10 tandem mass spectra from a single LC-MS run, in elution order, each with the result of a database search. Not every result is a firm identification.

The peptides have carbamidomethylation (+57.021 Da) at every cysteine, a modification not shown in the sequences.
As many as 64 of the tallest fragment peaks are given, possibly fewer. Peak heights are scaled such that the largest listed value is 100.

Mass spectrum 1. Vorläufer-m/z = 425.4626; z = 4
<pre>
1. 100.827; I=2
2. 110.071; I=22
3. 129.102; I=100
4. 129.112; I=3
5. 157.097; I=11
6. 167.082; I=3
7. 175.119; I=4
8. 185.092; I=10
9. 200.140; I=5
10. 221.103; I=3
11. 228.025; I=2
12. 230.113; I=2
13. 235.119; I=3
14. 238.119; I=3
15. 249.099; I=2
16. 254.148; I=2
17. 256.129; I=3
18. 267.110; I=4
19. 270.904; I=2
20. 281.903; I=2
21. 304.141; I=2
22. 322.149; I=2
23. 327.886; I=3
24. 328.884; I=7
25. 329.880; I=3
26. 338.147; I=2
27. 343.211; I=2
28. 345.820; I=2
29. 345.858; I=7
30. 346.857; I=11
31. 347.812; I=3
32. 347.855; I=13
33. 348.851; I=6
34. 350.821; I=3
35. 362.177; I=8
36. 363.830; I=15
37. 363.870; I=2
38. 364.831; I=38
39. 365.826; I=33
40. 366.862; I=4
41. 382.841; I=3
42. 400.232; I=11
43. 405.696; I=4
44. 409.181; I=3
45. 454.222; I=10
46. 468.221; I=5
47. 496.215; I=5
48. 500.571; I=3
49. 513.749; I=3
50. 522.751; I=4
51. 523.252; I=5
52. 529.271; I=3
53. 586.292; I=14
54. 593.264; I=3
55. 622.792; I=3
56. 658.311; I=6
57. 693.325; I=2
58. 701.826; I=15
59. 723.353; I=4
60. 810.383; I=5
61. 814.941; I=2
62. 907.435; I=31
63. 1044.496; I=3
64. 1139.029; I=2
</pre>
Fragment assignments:
* 110.071 = immonium H
* 129.112 = immonium R
* 175.119 = y1
* 200.140 = b2
* 230.113 = int. SAA
* 238.119 = int. PSA-H2O
* 256.129 = int. PSA
* 304.141 = int. HPS-H2O
* 322.149 = int. HPS
* 338.147 = int. AEH
* 343.211 = y3
* 362.177 = y7++
* 400.232 = y4
* 405.696 = y8++
* 409.181 = int. AAEH
* 454.222 = y9++
* 468.221 = y14+++
* 500.571 = y15+++
* 513.749 = y10-H2O++
* 522.751 = y10++
* 523.252 = y10++ M+1
* 529.271 = y5
* 586.292 = y6
* 593.264 = int. PSAAEH
* 622.792 = y12++
* 658.311 = y13++
* 701.826 = y14++
* 723.353 = y7
* 810.383 = y8
* 907.435 = y9
* 1044.496 = y10
Sequence: AKPSAAEHPSHGEGPAR (99%)

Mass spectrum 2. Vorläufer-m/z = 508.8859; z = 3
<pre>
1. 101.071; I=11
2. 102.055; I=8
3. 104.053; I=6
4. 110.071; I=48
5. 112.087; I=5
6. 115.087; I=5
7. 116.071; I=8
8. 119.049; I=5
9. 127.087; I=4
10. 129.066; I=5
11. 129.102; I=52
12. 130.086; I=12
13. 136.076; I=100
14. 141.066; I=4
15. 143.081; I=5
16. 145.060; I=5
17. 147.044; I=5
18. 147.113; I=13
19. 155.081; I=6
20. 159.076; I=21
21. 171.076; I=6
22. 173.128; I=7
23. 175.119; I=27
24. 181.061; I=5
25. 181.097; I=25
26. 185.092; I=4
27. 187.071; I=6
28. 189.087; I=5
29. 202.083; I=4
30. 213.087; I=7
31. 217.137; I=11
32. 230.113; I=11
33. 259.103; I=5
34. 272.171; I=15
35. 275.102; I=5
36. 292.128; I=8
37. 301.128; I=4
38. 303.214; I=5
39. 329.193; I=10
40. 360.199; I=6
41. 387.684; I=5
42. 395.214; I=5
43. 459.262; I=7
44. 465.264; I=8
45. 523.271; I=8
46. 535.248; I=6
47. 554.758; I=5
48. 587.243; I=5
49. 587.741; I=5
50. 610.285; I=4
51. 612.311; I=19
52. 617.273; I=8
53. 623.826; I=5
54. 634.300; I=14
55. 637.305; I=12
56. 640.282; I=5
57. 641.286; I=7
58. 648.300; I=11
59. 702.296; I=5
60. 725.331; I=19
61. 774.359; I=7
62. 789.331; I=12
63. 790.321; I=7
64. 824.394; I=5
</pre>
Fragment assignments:
* 101.071 = immonium Q
* 102.055 = immonium E
* 104.053 = immonium M
* 110.071 = immonium H
* 112.087 = immonium R-NH3
* 136.076 = immonium Y
* 175.119 = y1
* 202.083 = int. SGG
* 230.113 = y3++
* 259.103 = int. SGGG
* 275.102 = b2-NH3
* 292.128 = b2
* 395.214 = y3-CH4SO
* 617.273 = y12++
* 702.296 = y5
* 725.331 = y6-CH4SO
* 789.331 = y6
Sequence: YQSGGGSVSENHM(ox)R (90%)

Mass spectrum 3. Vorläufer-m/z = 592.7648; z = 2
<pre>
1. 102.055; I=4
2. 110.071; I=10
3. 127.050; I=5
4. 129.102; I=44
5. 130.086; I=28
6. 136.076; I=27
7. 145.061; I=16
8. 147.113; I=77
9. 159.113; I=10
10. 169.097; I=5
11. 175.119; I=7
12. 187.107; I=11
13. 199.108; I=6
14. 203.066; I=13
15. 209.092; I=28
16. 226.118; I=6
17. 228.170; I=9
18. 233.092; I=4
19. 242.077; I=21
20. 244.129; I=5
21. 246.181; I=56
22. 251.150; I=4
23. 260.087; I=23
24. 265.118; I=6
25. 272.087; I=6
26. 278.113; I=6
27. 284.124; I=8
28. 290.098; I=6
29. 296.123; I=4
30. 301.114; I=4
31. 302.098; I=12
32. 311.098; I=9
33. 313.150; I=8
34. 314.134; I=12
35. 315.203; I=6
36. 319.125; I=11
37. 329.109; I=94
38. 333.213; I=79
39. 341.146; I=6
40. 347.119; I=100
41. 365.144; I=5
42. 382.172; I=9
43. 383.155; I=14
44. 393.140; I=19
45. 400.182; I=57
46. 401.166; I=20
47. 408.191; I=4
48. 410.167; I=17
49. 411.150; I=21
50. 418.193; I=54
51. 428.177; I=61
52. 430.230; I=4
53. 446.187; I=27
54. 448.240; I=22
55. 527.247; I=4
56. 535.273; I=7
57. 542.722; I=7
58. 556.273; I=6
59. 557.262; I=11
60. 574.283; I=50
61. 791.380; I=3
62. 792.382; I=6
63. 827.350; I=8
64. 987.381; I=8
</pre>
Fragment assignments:
* 102.055 = immonium E
* 129.102 = y1-H2O
* 130.086 = y1-NH3
* 136.076 = immonium Y
* 147.113 = y1
* 244.129 = y2-NH3
* 278.113 = b2
* 408.191 = y3
Sequence: YNQEELM(ox)NK (50%) or DSSGWSSSKDK selected as M+1 (10%)

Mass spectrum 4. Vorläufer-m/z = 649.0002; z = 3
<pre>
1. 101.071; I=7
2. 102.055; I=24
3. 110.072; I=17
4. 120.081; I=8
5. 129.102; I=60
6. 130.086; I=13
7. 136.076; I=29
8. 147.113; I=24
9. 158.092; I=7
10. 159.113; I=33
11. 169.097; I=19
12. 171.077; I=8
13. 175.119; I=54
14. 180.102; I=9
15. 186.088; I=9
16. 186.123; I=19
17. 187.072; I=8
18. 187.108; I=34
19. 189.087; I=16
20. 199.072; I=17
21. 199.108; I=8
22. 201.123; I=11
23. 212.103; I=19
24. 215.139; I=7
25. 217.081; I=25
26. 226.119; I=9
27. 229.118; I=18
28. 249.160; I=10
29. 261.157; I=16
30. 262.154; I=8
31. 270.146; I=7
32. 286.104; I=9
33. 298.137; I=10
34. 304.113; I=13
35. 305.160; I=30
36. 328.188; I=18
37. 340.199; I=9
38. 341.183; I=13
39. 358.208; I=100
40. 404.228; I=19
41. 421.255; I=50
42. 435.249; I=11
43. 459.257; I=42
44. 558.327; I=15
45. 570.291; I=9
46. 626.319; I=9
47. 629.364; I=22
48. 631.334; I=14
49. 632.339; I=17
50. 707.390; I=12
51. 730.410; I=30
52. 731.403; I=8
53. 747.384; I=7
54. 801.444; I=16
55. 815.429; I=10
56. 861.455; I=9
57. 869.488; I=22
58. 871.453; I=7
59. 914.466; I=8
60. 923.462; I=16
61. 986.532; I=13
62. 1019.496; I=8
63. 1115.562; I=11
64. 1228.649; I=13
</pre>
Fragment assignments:
* 101.071 = immonium Q
* 102.055 = immonium E
* 129.102 = y1-H2O
* 130.086 = y1-NH3
* 147.113 = y1
* 158.092 = int. GQ-CO
* 159.113 = a2
* 169.097 = b2-H2O
* 186.088 = int. GQ
* 186.123 = int. GK
* 187.072 = int. EG
* 187.108 = b2
* 189.087 = int. SE-CO
* 199.072 = int. SE-H2O
* 199.108 = int. TP
* 201.123 = int. VT
* 212.103 = int. PN
* 217.081 = int. SE
* 261.157 = y2
* 286.104 = int. SES-H2O
* 298.137 = b3-H2O
* 304.113 = int. SES
* 340.199 = y3-H2O
* 341.183 = y3-NH3
* 358.208 = y3
* 459.257 = y4
* 558.327 = y5
* 629.364 = y6
* 707.390 = y14++
* 730.410 = y7
* 801.444 = y8
* 815.429 = y16++
* 914.466 = y18-H2O++
* 923.462 = y18++
* 986.532 = y10
* 1115.562 = y11
* 1228.649 = y12
Sequence: VSESEGKLEGQATAVTPNK (99%)

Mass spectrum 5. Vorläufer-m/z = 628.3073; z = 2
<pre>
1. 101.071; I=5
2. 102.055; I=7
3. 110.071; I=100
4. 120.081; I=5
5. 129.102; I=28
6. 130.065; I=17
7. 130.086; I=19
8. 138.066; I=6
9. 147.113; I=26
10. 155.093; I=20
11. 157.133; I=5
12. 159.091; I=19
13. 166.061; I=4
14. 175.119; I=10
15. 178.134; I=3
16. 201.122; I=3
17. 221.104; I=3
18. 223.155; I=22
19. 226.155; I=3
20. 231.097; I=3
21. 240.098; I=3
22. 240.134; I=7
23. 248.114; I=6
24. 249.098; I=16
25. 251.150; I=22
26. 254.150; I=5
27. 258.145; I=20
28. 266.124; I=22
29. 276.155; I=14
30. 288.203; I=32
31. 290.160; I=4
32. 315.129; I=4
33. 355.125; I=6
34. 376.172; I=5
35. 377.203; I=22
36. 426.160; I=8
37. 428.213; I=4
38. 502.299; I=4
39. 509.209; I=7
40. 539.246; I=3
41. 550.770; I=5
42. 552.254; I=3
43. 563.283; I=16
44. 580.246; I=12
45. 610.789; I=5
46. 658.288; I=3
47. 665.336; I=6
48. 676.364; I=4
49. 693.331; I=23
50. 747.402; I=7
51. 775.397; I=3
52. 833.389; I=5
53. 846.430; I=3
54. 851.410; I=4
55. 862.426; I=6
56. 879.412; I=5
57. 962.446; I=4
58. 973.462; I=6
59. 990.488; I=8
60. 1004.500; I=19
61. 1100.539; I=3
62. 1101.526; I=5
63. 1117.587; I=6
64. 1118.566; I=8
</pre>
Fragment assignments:
* 101.071 = immonium Q
* 102.055 = immonium E
* 110.071 = immonium H
* 129.102 = y1-H2O
* 130.086 = y1-NH3
* 147.113 = y1
* 159.091 = immonium W
* 231.097 = int. TE
* 248.114 = b2-H2O
* 249.098 = b2-NH3
* 258.145 = y2-H2O
* 266.124 = b2
* 276.155 = y2
* 315.129 = int. QDA
* 376.172 = b3-H2O
* 377.203 = y3
* 428.213 = int. QDAL
* 509.209 = b4
* 550.770 = y9-H2O++
* 552.254 = a5
* 563.283 = y4
* 580.246 = b5
* 665.336 = a6
* 676.364 = y5
* 693.331 = b6
* 747.402 = y6
* 851.410 = a7
* 862.426 = y7
* 879.412 = b7
* 962.446 = b8-H2O
* 973.462 = y8-NH3
* 990.488 = y8
* 1100.539 = y9-H2O
* 1101.526 = y9-NH3
Sequence: HQQDALWTEK (99%)

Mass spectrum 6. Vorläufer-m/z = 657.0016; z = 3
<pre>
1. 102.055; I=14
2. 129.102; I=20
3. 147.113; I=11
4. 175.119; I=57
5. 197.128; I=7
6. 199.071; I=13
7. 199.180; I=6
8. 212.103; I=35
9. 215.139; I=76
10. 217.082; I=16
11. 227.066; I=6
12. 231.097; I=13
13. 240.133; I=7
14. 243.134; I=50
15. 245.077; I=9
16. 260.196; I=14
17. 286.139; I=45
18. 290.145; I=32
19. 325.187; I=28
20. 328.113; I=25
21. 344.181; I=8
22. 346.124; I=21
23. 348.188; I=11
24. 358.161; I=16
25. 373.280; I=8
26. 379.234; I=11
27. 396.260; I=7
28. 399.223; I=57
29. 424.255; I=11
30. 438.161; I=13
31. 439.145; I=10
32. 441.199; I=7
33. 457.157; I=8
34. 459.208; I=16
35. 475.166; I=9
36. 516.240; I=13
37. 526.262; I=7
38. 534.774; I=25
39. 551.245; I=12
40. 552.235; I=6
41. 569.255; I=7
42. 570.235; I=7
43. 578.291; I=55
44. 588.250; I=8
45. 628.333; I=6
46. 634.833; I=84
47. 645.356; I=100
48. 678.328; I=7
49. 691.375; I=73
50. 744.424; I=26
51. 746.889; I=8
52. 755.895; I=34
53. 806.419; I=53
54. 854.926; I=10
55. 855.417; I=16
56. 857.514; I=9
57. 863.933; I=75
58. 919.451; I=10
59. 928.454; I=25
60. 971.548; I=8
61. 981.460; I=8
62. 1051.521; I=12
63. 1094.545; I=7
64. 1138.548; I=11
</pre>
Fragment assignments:
* 102.055 = immonium E
* 175.119 = y1
* 197.128 = int. PV
* 199.071 = int. DT-H2O
* 215.139 = a2
* 217.082 = int. DT
* 231.097 = int. TE
* 243.134 = b2
* 290.145 = y2
* 328.113 = int. EDT-H2O
* 344.181 = int. TEI
* 346.124 = int. EDT
* 358.161 = b3
* 441.199 = b4-H2O
* 459.208 = b4
* 475.166 = int. EDTE
* 516.240 = y4
* 526.262 = y9-NH3++
* 534.774 = y9++
* 570.235 = b5-H2O
* 578.291 = y10++
* 588.250 = b5
* 634.833 = y11++
* 691.375 = y12++
* 746.889 = y13-H2O++
* 755.895 = y13++
* 806.419 = y14++
* 854.926 = y15-H2O++
* 855.417 = y15-NH3++
* 863.933 = y15++
* 919.451 = y16-H2O++
* 928.454 = y16++
* 1051.521 = y9-NH3
* 1138.548 = y10-NH3
Sequence: IEDTEIISPVAERPEDR (99%)
Further peaks fit a co-eluting peptide: EDPNLVPSISNK (2+, m/z 656.84): y1 147.113, b2 245.077, y3 348.188, b5 569.255, y6 645.356, y7 744.424, y8 857.514, y9 971.548

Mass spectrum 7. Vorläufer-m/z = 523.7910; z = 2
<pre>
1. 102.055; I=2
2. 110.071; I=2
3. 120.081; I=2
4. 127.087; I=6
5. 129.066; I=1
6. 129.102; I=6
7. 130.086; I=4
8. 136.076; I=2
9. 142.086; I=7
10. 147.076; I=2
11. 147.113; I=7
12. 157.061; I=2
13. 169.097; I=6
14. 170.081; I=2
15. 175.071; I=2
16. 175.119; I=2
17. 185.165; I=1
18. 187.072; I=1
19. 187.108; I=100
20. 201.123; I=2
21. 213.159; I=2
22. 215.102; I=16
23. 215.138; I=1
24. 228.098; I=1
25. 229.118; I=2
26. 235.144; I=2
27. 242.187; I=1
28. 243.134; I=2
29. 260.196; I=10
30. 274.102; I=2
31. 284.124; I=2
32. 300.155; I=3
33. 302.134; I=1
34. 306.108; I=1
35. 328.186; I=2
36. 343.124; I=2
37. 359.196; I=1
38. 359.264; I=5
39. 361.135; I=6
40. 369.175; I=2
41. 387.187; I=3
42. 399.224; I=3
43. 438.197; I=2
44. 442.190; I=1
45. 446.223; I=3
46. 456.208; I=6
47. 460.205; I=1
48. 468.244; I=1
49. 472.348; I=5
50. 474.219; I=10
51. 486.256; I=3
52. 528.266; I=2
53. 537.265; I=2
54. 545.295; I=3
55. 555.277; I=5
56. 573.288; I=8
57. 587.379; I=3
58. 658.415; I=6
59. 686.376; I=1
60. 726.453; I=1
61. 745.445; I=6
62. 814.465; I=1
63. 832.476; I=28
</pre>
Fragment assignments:
* 129.102 = y1-H2O
* 130.086 = y1-NH3
* 147.076 = int. SS-CO
* 147.113 = y1
* 157.061 = int. SS-H2O
* 175.071 = int. SS
* 185.165 = int. LV-CO
* 187.072 = int. AD
* 187.108 = a2
* 201.123 = int. DL-CO
* 213.159 = int. LV
* 215.102 = b2
* 229.118 = int. DL
* 242.187 = y2-H2O
* 260.196 = y2
* 274.102 = int. SAD
* 284.124 = b3-H2O
* 300.155 = int. ADL
* 302.134 = b3
* 328.186 = int. DLV
* 359.264 = y3
* 361.135 = int. SSAD
* 387.187 = int. SADL
* 399.224 = int. ADLV
* 442.190 = b5-H2O
* 460.205 = b5
* 472.348 = y4
* 587.379 = y5
* 658.415 = y6
* 745.445 = y7
* 814.465 = y8-H2O
* 832.476 = y8
Sequence: DVSSADLVIK (99%)

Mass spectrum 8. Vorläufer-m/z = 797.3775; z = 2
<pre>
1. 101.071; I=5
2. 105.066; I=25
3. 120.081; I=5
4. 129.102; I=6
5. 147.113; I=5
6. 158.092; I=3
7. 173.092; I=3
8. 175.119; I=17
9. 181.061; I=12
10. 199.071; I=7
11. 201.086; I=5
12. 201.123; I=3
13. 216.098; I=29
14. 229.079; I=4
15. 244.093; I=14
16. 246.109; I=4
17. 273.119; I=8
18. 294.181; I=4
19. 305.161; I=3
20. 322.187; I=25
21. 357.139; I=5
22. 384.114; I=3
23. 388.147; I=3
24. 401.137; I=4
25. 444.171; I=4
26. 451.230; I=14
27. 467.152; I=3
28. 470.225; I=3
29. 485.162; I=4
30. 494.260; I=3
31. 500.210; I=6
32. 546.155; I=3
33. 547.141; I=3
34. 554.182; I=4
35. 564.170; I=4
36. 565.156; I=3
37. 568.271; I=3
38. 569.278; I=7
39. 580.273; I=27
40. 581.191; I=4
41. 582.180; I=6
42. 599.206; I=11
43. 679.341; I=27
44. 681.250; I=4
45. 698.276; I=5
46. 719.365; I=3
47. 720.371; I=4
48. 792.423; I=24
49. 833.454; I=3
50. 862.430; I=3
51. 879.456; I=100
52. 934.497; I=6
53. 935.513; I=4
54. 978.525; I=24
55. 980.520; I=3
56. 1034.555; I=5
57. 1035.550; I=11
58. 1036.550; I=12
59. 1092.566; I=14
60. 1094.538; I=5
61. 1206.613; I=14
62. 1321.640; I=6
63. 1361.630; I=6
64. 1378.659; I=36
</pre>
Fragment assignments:
* 101.071 = immonium Q
* 120.081 = immonium F
* 158.092 = y1-NH3
* 175.119 = y1
* 199.071 = b2-NH3
* 201.123 = int. SL
* 216.098 = b2
* 273.119 = b3
* 305.161 = y2-NH3
* 322.187 = y2
* 388.147 = b4
* 451.230 = y3
* 485.162 = b5-NH3
* 580.273 = y4
* 599.206 = b6-NH3
* 679.341 = y5
* 698.276 = b7-NH3
* 792.423 = y6
* 862.430 = y7-NH3
* 879.456 = y7
* 978.525 = y8
* 1092.566 = y9
* 1206.613 = y10
* 1321.640 = y11
* 1361.630 = y12-NH3
* 1378.659 = y12
Sequence: SQGDNNVSLVEEFR (99%)

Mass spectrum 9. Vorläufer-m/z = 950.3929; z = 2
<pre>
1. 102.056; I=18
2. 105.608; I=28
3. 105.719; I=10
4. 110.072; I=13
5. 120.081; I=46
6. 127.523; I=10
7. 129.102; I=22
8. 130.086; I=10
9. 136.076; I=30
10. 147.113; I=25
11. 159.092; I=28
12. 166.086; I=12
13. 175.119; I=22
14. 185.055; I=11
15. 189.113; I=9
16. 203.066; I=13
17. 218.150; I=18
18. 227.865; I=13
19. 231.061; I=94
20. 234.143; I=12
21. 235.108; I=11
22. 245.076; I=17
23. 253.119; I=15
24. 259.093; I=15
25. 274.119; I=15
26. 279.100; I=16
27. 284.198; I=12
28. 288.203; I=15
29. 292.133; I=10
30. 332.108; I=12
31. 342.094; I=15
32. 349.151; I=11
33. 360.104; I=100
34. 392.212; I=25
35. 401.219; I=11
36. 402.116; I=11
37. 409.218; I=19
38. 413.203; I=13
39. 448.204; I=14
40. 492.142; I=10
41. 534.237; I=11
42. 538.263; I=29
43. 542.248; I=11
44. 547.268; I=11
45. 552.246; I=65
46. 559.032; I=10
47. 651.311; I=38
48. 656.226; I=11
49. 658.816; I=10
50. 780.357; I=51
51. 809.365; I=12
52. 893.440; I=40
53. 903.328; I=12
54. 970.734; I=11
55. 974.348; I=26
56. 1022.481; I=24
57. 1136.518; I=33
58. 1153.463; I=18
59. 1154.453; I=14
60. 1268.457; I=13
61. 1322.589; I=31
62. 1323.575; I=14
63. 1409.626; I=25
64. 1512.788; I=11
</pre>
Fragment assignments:
* 102.056 = immonium E
* 129.102 = y1-H2O
* 130.086 = y1-NH3
* 147.113 = y1
* 159.092 = immonium W
* 203.066 = a2
* 231.061 = b2
* 234.143 = y2
* 245.076 = int. DE
* 274.119 = int. SW
* 332.108 = a3
* 342.094 = b3-H2O
* 360.104 = b3
* 392.212 = y4
* 534.237 = y5-H2O
* 552.246 = y5
* 651.311 = y6
* 780.357 = y7
* 893.440 = y8
* 1022.481 = y9
* 1136.518 = y10
* 1322.589 = y11
* 1409.626 = y12
Sequence: DDEMSWNEIEVCGTSK (99%)

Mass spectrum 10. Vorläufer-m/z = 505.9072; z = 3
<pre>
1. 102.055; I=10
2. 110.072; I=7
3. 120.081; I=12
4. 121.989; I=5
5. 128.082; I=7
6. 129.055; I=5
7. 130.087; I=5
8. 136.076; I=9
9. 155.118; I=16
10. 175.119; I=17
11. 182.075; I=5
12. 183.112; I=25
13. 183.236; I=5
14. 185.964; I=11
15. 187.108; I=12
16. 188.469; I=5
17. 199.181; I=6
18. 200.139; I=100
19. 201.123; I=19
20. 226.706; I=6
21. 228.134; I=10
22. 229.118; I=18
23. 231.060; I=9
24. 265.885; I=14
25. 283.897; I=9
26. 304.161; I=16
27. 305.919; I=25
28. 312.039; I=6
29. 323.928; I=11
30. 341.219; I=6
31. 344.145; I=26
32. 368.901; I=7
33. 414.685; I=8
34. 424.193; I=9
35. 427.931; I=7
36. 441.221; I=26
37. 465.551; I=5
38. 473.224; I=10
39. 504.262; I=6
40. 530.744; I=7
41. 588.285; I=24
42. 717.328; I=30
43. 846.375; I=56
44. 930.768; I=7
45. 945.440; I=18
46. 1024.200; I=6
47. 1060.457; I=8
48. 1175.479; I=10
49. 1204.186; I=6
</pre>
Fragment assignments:
* 102.055 = immonium E
* 110.072 = immonium H
* 120.081 = immonium F
* 175.119 = y1
* 200.139 = a2
* 201.123 = int. LD-CO
* 228.134 = b2
* 229.118 = int. LD
* 231.060 = int. DD
* 304.161 = y2
* 341.219 = b3
* 344.145 = int. LDD
* 414.685 = y6-H2O++
* 424.193 = y3-NH3
* 441.221 = y3
* 473.224 = y7++
* 530.744 = y8++
* 588.285 = y4
* 717.328 = y5
* 846.375 = y6
* 945.440 = y7
* 1060.457 = y8
* 1175.479 = y9
Sequence: NLLDDVEEFHER (99%)

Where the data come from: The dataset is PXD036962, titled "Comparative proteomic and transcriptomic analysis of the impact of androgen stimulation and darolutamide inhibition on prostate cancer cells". The sample was sourced from Homo sapiens. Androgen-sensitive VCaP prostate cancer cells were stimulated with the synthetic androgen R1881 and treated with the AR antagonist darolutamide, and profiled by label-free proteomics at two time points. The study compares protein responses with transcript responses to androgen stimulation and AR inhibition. The sample: strain: VCaP; material: prostate cancer cell line. The proteins had been digested by trypsin. The mass spectrometer used was Q Exactive Plus, with HCD as the fragmentation method.